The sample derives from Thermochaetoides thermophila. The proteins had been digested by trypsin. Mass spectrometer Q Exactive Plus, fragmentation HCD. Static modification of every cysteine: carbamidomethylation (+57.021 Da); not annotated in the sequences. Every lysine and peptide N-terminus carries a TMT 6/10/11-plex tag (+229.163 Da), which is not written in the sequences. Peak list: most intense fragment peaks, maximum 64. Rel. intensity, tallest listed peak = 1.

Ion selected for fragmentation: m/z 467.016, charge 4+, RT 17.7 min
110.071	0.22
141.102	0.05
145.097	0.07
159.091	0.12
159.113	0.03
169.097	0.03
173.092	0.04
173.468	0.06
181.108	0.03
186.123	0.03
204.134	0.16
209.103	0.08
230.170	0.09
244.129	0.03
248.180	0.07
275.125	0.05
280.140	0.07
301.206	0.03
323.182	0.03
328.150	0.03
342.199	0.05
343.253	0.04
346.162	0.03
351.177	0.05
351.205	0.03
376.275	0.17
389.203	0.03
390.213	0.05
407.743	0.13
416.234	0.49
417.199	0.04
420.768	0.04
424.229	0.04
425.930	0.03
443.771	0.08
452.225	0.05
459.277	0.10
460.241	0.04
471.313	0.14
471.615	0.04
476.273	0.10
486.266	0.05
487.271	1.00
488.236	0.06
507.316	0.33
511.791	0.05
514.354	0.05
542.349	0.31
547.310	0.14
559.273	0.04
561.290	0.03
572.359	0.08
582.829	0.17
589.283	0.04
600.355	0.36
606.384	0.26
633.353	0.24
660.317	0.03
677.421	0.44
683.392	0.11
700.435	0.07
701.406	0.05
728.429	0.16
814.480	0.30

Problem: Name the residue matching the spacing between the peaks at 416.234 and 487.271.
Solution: The interval measures 71.037 and matches alanine (A), residue mass 71.037.

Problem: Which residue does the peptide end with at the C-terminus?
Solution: Lysine (K)

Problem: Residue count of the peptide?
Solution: Residue count: 14.

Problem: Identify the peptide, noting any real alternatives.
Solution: AN[+0.9840]AITAAAHHAVMK (prob. 99%)

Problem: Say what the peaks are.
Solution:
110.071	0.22 Imm-H
141.102	0.05 unassigned
145.097	0.07 internal TA-CO
159.091	0.12 unassigned
159.113	0.03 unassigned
169.097	0.03 unassigned
173.092	0.04 internal TA
173.468	0.06 unassigned
181.108	0.03 internal AH-CO
186.123	0.03 unassigned
204.134	0.16 unassigned
209.103	0.08 internal AH
230.170	0.09 tag ion
244.129	0.03 internal TAA
248.180	0.07 unassigned
275.125	0.05 internal HH
280.140	0.07 internal AAH
301.206	0.03 b_1
323.182	0.03 unassigned
328.150	0.03 unassigned
342.199	0.05 unassigned
343.253	0.04 unassigned
346.162	0.03 internal AHH
351.177	0.05 internal AAAH
351.205	0.03 unassigned
376.275	0.17 y_1
389.203	0.03 unassigned
390.213	0.05 unassigned
407.743	0.13 y_5^2
416.234	0.49 b_2
417.199	0.04 internal AAHH
420.768	0.04 unassigned
424.229	0.04 unassigned
425.930	0.03 unassigned
443.771	0.08 unassigned
452.225	0.05 unassigned
459.277	0.10 a_3
460.241	0.04 unassigned
471.313	0.14 unassigned
471.615	0.04 unassigned
476.273	0.10 y_6^2
486.266	0.05 unassigned
487.271	1.00 b_3
488.236	0.06 unassigned
507.316	0.33 y_2
511.791	0.05 y_7^2
514.354	0.05 unassigned
542.349	0.31 unassigned
547.310	0.14 y_8^2
559.273	0.04 unassigned
561.290	0.03 unassigned
572.359	0.08 a_4
582.829	0.17 y_9^2
589.283	0.04 unassigned
600.355	0.36 b_4
606.384	0.26 y_3
633.353	0.24 y_10^2
660.317	0.03 unassigned
677.421	0.44 y_4
683.392	0.11 b_5-H2O
700.435	0.07 unassigned
701.406	0.05 b_5
728.429	0.16 unassigned
814.480	0.30 y_5

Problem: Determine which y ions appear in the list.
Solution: y1, y2, y3, y4, y5, y6, y7, y8, y9 and y10.

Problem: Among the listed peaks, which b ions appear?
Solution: b1, b2, b3, b4 and b5.

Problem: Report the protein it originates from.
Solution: Xaa-Pro aminopeptidase (CTHT_0021370, G0S3I4, Chaetomium thermophilum), residues 189 to 202.